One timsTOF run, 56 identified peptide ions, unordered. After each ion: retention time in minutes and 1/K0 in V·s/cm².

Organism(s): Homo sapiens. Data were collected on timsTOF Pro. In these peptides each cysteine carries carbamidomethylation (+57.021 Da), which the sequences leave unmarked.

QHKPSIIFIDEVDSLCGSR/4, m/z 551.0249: 67.3 min, 1/K0 0.865
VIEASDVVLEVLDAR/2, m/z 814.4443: 95.1 min, 1/K0 1.022
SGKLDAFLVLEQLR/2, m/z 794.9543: 82.1 min, 1/K0 1.057
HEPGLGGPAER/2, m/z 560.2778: 19.3 min, 1/K0 0.862
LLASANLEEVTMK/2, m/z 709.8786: 59.8 min, 1/K0 0.995
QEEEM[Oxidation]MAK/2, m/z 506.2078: 4.2 min, 1/K0 0.834
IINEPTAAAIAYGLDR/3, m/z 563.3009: 68.9 min, 1/K0 0.900
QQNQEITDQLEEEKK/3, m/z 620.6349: 32.3 min, 1/K0 0.879
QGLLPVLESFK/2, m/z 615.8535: 83.1 min, 1/K0 0.926
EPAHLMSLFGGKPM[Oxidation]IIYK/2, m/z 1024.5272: 66.2 min, 1/K0 1.254
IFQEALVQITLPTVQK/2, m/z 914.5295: 85.9 min, 1/K0 1.132
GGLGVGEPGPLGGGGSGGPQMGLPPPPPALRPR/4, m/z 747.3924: 75.3 min, 1/K0 0.983
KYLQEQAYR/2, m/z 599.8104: 22.1 min, 1/K0 0.910
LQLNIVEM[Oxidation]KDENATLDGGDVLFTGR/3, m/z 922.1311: 77.5 min, 1/K0 1.029
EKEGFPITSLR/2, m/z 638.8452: 45.8 min, 1/K0 0.935
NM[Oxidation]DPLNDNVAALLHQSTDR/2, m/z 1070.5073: 66.6 min, 1/K0 1.207
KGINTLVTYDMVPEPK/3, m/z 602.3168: 60.9 min, 1/K0 0.845
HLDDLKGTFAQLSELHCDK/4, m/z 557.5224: 59.3 min, 1/K0 0.895
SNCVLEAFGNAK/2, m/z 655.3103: 51.7 min, 1/K0 0.962
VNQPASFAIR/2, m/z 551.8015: 40.9 min, 1/K0 0.870
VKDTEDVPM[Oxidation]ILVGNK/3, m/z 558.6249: 48.3 min, 1/K0 0.843
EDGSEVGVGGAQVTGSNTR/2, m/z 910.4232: 34.0 min, 1/K0 1.057
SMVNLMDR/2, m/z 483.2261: 44.3 min, 1/K0 0.832
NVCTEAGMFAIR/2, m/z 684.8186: 57.3 min, 1/K0 0.968
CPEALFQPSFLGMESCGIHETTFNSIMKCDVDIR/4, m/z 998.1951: 91.4 min, 1/K0 1.087
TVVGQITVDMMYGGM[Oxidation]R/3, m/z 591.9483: 71.8 min, 1/K0 0.875
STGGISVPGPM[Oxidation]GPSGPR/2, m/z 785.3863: 45.9 min, 1/K0 1.000
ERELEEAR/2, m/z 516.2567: 9.2 min, 1/K0 0.842
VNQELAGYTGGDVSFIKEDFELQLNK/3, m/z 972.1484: 83.6 min, 1/K0 1.050
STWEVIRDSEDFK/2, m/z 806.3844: 54.8 min, 1/K0 1.086
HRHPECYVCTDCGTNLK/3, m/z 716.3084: 25.3 min, 1/K0 0.889
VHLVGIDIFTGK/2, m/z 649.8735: 69.6 min, 1/K0 0.970
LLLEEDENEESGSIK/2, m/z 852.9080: 49.7 min, 1/K0 1.058
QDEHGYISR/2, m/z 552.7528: 17.7 min, 1/K0 0.877
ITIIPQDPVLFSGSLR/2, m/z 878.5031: 89.2 min, 1/K0 1.096
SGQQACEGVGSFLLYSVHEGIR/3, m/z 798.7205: 76.2 min, 1/K0 1.063
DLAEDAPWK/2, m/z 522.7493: 51.5 min, 1/K0 0.838
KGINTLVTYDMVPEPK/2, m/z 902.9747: 60.7 min, 1/K0 1.145
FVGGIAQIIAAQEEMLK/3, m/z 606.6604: 97.6 min, 1/K0 0.872
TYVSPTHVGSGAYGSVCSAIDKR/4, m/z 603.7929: 46.6 min, 1/K0 0.955
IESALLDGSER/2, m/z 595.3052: 41.2 min, 1/K0 0.885
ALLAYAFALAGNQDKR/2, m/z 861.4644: 72.6 min, 1/K0 1.203
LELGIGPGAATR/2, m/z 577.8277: 51.3 min, 1/K0 0.914
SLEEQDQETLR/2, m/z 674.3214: 30.9 min, 1/K0 0.935
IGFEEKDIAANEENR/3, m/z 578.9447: 40.6 min, 1/K0 0.828
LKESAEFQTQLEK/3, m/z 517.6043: 36.4 min, 1/K0 0.778
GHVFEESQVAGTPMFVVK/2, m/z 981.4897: 61.9 min, 1/K0 1.158
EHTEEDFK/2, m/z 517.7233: 9.2 min, 1/K0 0.835
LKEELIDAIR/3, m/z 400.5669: 48.3 min, 1/K0 0.777
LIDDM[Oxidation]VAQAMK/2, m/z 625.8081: 47.5 min, 1/K0 0.923
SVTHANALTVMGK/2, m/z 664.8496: 32.8 min, 1/K0 0.976
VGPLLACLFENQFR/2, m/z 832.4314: 95.6 min, 1/K0 1.057
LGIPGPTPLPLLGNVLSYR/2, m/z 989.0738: 104.3 min, 1/K0 1.164
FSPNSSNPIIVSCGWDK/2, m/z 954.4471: 64.1 min, 1/K0 1.130
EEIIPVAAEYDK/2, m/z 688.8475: 56.6 min, 1/K0 0.977
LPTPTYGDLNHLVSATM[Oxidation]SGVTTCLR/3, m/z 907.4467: 96.8 min, 1/K0 1.017